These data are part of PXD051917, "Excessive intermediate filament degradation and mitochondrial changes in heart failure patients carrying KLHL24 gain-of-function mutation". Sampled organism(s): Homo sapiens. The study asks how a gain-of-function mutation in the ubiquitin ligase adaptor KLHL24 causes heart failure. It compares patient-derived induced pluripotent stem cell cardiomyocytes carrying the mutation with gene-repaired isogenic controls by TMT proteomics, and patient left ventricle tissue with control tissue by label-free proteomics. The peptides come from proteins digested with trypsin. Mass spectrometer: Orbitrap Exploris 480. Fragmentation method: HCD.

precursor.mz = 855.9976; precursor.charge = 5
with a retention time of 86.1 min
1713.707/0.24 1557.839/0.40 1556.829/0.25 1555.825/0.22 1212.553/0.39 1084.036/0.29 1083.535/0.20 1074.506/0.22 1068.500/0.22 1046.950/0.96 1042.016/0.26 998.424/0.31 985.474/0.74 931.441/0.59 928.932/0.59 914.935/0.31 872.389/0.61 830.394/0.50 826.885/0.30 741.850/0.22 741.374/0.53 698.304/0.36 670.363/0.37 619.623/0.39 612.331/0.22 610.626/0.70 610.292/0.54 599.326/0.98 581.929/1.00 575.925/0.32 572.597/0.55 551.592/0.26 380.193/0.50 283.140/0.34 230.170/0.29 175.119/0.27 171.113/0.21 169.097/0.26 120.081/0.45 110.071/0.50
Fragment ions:
y1	175.12
y6	599.33
y7	670.36
y8	830.39
y9	931.44
y10	1068.50
y12	1212.55
y16	1713.71
y19 2+	998.42
y20 2+	1046.95
y20 3+	698.30
b3	612.33
b4	741.37
b7	1074.51
b10 2+	741.85
b12 2+	872.39
b12 3+	581.93
b13 2+	928.93
b13 3+	619.62
b14 2+	985.47
b15 2+	1042.02
b16-H2O 2+	1083.54
b16-NH3 2+	1084.04
internal PA	169.10
internal PAN	283.14
internal PPAN	380.19
immonium H	110.07
immonium F	120.08
Proposed peptides:
1. (tmtpro)-SGYEFADDRHTC(cam)ILITPPANPC(cam)EDGSHTC(cam)APAGQAR | 99%
PTMs: a TMTpro tag on the N-terminus, carbamidomethylation on C12, carbamidomethylation on C22 and carbamidomethylation on C29
Chemical formula: C173[13C]7H276N52[15N]2O61S3
Theoretical neutral mass: 4274.9493 Da
Mass error: +0.5 ppm
Bonds covered: 18 of 35
From protein: Nidogen-2 (NID2, Q14112)
Position in protein: 831-866
Stretches of unproven order: S1-Y3, F5-D7, D8-H10, T11-C12, P18-N20, P21-D24, G25-S26, P31-A35